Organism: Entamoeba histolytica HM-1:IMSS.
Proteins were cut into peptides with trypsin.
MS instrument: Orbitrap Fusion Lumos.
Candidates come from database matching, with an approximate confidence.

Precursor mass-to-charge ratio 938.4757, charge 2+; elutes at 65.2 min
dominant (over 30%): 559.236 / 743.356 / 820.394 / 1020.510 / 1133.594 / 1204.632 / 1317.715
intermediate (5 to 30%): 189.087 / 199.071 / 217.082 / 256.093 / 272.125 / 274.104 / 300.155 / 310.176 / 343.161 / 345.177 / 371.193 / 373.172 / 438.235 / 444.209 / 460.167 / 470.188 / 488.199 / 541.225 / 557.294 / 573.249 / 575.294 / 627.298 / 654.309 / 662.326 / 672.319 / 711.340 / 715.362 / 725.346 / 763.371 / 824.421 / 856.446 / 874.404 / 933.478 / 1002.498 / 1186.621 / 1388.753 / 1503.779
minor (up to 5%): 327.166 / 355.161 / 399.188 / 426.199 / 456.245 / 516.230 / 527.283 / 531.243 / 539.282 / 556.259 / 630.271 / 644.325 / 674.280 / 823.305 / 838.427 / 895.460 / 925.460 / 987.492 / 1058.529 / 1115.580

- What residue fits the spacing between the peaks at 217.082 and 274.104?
  Peak-to-peak difference 57.022; matches glycine (G), residue mass 57.021.

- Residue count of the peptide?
  It contains 19 residues.

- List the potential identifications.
  DTGVDALAISIGTSHGAYK
Reliability: 0.99

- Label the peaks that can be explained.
  - 189.087: a2
- 199.071: b2-18
- 217.082: b2
- 256.093: b3-18
- 272.125: GVD internal
- 274.104: b3
- 300.155: DAL internal
- 310.176: y2
- 343.161: GVDA internal
- 345.177: a4
- 355.161: b4-18
- 371.193: DALA internal
- 373.172: b4
- 438.235: y4
- 470.188: b5-18
- 488.199: b5
- 531.243: a6
- 541.225: b6-18
- 559.236: b6
- 575.294: y5
- 644.325: a7
- 654.309: b7-18
- 662.326: y6
- 672.319: b7
- 715.362: a8
- 725.346: b8-18
- 743.356: b8
- 763.371: y7
- 820.394: y8
- 838.427: b9-18
- 856.446: b9
- 925.460: b10-18
- 933.478: y9
- 1002.498: y10-18
- 1020.510: y10
- 1115.580: y11-18
- 1133.594: y11
- 1186.621: y12-18
- 1204.632: y12
- 1317.715: y13
- 1388.753: y14
- 1503.779: y15

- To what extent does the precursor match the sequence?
  The m/z calculates to 938.4760, so the error is -0.3 ppm.